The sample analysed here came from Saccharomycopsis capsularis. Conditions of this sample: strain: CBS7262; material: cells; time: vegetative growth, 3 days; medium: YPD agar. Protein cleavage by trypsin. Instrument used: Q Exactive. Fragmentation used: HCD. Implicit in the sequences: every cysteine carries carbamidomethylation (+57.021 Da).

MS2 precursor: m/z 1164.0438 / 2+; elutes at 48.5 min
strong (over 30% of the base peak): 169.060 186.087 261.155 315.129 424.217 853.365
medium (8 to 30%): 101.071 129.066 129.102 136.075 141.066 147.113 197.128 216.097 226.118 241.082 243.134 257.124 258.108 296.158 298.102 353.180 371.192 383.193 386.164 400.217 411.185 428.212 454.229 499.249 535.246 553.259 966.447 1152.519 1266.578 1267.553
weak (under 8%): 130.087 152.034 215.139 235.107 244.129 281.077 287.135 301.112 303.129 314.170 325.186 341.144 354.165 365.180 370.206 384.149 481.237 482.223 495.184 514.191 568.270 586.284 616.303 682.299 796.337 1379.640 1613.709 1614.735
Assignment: GQELASQSFINWIGNEEYNK - 99%
Mods: none
Formula: C103H151N27O35
Mass error: -5.8 ppm
Measured neutral mass: 2326.073 Da
Peptide ends: one end was not made by the enzyme
Order not fixed by the main ion series: G1-Q2, Q7-F9
Peak identities:
imm Q	101.071
y1-H2O	129.102
y1-NH3	130.087
imm Y	136.075
y1	147.113
b2-NH3	169.060
b2	186.087
int. EL-CO	215.139
int. SQ	216.097
int. SF	235.107
int. EL	243.134
y2-NH3	244.129
int. QE	258.108
y2	261.155
a3	287.135
int. ELA-H2O	296.158
b3-NH3	298.102
int. GNE	301.112
int. SQS	303.129
int. ELA	314.170
b3	315.129
int. QEL-H2O	353.180
int. QEL	371.192
a4	400.217
b4-NH3	411.185
y3	424.217
b4	428.212
b5-H2O	481.237
b5-NH3	482.223
b5	499.249
y4-H2O	535.246
y4	553.259
b6-H2O	568.270
b6	586.284
y5	682.299
y6	796.337
y7	853.365
y8	966.447
y9	1152.519
y10	1266.578
y11	1379.640